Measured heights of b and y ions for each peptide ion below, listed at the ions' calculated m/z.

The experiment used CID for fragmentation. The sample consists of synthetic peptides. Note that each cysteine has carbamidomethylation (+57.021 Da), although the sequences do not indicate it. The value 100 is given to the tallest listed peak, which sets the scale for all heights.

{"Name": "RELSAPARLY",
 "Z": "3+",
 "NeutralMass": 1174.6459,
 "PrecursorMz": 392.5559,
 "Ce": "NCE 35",
 "data": [[182.081, 2, "y1"], [279.156, 3, "b5^2"], [286.151, 2, "b2"], [310.182, 100, "y5^2"], [327.682, 2, "b6^2"], [345.700, 4, "y6^2"], [363.201, 1, "b7^2"], [451.266, 1, "y3"], [486.267, 5, "b4"], [497.793, 4, "b9^2"], [522.303, 3, "y4"], [557.304, 46, "b5"], [619.356, 23, "y5"]]}

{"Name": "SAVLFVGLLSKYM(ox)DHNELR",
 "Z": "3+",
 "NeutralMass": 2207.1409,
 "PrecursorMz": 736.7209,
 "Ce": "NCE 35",
 "data": [[258.145, 11, "b3"], [288.203, 12, "y2"], [334.677, 4, "y5^2"], [371.229, 7, "b4"], [417.246, 2, "y3"], [465.709, 1, "y7^2"], [518.297, 10, "b5"], [531.289, 4, "y4"], [547.240, 4, "y8^2"], [558.345, 2, "b11^2"], [611.288, 7, "y9^2"], [617.366, 8, "b6"], [639.876, 1, "b12^2"], [654.804, 12, "y10^2"], [668.347, 14, "y5"], [674.387, 5, "b7"], [711.346, 25, "y11^2"], [767.888, 16, "y12^2"], [770.908, 3, "b14^2"], [783.374, 6, "y6"], [787.471, 10, "b8"], [796.398, 100, "y13^2"], [839.437, 3, "b15^2"], [845.933, 76, "y14^2"], [896.459, 2, "b16^2"], [900.555, 4, "b9"], [919.467, 96, "y15^2"], [930.410, 3, "y7"], [960.980, 39, "b17^2"], [976.009, 59, "y16^2"], [987.587, 3, "b10"], [1017.522, 3, "b18^2"], [1025.543, 15, "y17^2"], [1093.473, 3, "y8"], [1115.682, 2, "b11"]]}

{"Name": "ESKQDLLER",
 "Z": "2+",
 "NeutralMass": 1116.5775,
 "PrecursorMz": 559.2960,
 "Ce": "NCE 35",
 "data": [[175.119, 9, "y1"], [304.162, 13, "y2"], [345.177, 3, "b3"], [387.211, 1, "y6^2"], [417.246, 20, "y3"], [451.259, 54, "y7^2"], [473.235, 6, "b4"], [494.775, 100, "y8^2"], [530.330, 41, "y4"], [588.262, 10, "b5"], [645.357, 36, "y5"], [701.346, 2, "b6"], [773.415, 59, "y6"], [814.430, 2, "b7"], [901.510, 4, "y7"], [943.473, 5, "b8"]]}

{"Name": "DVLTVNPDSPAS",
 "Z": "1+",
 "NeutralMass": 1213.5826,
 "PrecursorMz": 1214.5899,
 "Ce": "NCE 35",
 "data": [[361.172, 3, "y4"], [429.234, 3, "b4"], [476.199, 1, "y5"], [528.303, 3, "b5"], [573.251, 83, "y6"], [642.346, 15, "b6"], [687.294, 100, "y7"], [739.398, 1, "b7"], [786.363, 9, "y8"], [854.425, 4, "b8"], [887.411, 20, "y9"], [941.457, 56, "b9"], [1000.495, 21, "y10"], [1038.510, 3, "b10"], [1099.563, 3, "y11"], [1109.547, 41, "b11"]]}

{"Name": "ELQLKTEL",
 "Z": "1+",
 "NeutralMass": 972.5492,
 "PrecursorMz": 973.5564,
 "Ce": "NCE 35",
 "data": [[371.193, 26, "b3"], [484.277, 28, "b4"], [490.287, 24, "y4"], [603.371, 20, "y5"], [612.372, 14, "b5"], [713.419, 52, "b6"], [731.430, 10, "y6"], [842.462, 100, "b7"], [844.514, 7, "y7"]]}